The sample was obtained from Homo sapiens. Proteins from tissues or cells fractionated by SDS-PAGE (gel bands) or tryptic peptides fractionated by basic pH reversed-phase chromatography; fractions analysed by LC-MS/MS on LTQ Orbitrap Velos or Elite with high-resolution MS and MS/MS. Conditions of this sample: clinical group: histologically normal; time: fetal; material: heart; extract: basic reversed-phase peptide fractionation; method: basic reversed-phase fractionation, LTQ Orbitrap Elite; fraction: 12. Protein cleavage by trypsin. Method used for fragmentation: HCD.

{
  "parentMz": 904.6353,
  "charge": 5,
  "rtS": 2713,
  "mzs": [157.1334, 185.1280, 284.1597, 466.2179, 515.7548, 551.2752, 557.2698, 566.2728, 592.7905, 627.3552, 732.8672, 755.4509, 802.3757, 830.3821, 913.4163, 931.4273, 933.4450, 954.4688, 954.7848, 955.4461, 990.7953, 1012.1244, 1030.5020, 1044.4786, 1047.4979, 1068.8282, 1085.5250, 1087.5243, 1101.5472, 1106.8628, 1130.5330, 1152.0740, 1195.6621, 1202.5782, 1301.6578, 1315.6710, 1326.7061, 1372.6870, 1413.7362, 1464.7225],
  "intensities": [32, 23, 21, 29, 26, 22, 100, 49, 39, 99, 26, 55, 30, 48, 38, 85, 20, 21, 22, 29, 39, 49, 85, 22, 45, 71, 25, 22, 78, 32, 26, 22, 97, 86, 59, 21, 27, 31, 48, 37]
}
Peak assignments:
m/z 157.1334: a2
m/z 185.1280: b2
m/z 466.2179: b8++
m/z 515.7548: b9++
m/z 551.2752: y9++
m/z 557.2698: b10-H2O++
m/z 566.2728: b10++
m/z 592.7905: b11-H2O++
m/z 627.3552: y5
m/z 732.8672: y12++
m/z 755.4509: y6
m/z 830.3821: b7
m/z 913.4163: b8-H2O
m/z 931.4273: b8
m/z 954.4688: y16++
m/z 954.7848: y23+++
m/z 1012.1244: y25+++
m/z 1030.5020: b9
m/z 1068.8282: y27+++
m/z 1087.5243: y18++
m/z 1101.5472: y9
m/z 1130.5330: prec++++
m/z 1202.5782: b11
m/z 1301.6578: y11
m/z 1315.6710: b12
m/z 1372.6870: b13
m/z 1464.7225: y12
Peptide matches:
1) ALC[+57.0215]DRDVTVTAIGIGDM[+15.9949]FHEKHESENLYSIAC[+57.0215]DKPQQVR: probable, 90%
Elemental formula: C191H304N56O65S3; Monoisotopic mass: 4518.1366 Da; Error: +0.8 ppm; Share of listed intensity explained: 74%; Bonds covered: 17 of 38; Organism: Homo sapiens; Residues whose order the peaks leave open: A1-L2, C3-V7, G15-D16, M17-K21, H22-E23, S24-L27, S29-I30, A31-D33, P35-R39